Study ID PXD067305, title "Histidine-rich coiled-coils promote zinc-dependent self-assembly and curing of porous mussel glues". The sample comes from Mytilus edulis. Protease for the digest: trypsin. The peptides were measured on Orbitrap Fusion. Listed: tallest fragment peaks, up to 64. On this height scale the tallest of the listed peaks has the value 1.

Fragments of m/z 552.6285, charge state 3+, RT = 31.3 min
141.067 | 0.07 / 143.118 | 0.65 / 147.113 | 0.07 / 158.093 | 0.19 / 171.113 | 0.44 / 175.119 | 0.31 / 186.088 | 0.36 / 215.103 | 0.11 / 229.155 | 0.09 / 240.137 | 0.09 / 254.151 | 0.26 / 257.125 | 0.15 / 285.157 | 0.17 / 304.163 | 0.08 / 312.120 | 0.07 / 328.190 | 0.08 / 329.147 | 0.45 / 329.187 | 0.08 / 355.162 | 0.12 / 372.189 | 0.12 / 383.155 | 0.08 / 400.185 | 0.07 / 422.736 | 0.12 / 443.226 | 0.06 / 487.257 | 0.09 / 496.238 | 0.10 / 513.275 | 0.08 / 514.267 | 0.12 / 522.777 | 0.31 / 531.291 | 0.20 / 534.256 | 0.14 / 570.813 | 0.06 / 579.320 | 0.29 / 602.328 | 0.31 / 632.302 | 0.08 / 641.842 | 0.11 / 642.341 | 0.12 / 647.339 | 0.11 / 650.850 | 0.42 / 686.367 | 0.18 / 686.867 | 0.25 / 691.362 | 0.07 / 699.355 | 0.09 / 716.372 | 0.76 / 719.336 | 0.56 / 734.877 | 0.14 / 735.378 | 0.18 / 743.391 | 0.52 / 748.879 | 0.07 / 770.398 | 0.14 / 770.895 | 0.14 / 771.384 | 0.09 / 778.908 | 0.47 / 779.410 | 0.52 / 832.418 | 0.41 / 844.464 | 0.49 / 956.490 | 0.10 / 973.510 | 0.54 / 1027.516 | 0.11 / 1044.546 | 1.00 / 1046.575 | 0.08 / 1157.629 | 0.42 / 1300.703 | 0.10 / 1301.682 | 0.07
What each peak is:
y1 175.119
y2 304.163
y4 531.291
y5 602.328
y6 716.372
y7 844.464
y7²⁺ 422.736
y8 973.510
y8²⁺ 487.257
y9 1044.546
y9²⁺ 522.777
y10 1157.629
y10²⁺ 579.320
y11²⁺ 650.850
y12²⁺ 686.367
y13²⁺ 743.391
y14²⁺ 778.908
b2 171.113
b3 285.157
y1-NH3 158.093
y4-H2O 513.275
y4-NH3 514.267
y8-NH3 956.490
y9-NH3 1027.516
y11-H2O²⁺ 641.842
y11-NH3²⁺ 642.341
y13-NH3²⁺ 734.877
y14-NH3²⁺ 770.398
a2 143.118
int. AN 186.088
int. AE(me) 215.103
int. ANA 257.125
int. AE(me)L 328.190
int. NAE(me) 329.147
int. EKN 372.189
int. ANAE(me) 400.185
int. AEKN 443.226
y12²⁺ 13C 686.867
y13-NH3²⁺ 13C 735.378
y14-NH3²⁺ 13C 770.895
y14²⁺ 13C 779.410
Interpretation: VANAE(me)LAEKNANLER
Confidence in the match: highly likely, 90%
Formula: C69H118N22O25 | Theoretical neutral mass: 1654.8638 Da | Error: -0.1 ppm | Bonds covered: 13 of 14 | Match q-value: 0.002 | Protein: Paramyosin (MEDL_24660, A0A8S3RM96) | Organism: Mytilus edulis | Measured neutral mass: 1654.864 Da | Order not fixed by the main ion series: N12-L13